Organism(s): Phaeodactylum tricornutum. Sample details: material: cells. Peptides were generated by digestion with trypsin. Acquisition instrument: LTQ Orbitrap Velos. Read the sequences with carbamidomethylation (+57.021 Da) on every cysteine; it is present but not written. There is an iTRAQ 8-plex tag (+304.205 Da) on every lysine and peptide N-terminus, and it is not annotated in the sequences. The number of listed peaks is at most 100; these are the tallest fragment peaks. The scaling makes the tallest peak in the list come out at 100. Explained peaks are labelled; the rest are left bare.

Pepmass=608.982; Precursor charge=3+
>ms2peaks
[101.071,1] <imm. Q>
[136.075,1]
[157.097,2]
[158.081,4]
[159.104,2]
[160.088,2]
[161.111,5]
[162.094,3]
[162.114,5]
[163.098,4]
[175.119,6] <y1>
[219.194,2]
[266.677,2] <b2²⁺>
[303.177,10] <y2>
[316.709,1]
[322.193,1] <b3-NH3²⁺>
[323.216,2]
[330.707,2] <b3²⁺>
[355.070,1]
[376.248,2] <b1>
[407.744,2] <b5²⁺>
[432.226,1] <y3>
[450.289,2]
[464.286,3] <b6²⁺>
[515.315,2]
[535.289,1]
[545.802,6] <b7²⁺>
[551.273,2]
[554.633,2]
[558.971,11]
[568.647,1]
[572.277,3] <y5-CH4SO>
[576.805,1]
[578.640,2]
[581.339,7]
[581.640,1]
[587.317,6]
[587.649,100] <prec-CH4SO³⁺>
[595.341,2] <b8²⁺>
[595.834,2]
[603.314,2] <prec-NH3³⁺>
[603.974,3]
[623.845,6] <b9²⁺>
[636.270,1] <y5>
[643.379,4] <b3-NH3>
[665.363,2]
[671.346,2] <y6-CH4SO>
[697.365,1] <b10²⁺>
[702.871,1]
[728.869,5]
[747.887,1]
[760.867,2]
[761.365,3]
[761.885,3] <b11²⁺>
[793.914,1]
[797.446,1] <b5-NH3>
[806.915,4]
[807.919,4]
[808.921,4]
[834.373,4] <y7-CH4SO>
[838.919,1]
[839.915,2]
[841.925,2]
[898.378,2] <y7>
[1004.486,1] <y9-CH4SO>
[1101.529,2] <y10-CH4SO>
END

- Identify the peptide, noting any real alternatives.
  ARQPGIM[+31.9898]VGM[+15.9949]EQR (0.90)

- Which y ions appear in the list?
  y1, y2, y3, y5 and y7.

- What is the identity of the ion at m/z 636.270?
  mz=636.270; ion=y5; description=the last 5 residues (GMEQR), charge 1+

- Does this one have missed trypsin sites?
  1, on the C-terminal side of R2.